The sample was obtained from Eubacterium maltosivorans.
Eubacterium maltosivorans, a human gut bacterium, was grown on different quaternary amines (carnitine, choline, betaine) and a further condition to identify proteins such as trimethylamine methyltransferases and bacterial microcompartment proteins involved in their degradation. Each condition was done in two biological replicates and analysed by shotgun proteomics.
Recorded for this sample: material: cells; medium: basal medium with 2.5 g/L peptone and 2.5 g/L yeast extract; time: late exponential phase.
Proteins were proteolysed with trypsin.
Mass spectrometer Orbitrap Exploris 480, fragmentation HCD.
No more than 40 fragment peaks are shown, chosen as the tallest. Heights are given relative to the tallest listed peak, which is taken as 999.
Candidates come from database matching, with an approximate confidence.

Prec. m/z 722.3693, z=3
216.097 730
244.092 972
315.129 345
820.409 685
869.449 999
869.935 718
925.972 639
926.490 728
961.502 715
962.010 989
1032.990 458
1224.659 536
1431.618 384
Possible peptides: {"NEALVDEAVALMKDEYAKR": 0.60}
Assigned peaks: a2+ at 216.097 | b2+ at 244.092 | b3+ at 315.129 | y15++ at 869.449 | y16++ at 925.972 | y17++ at 961.502 | y17++ iso1 at 962.010 | y10+ at 1224.659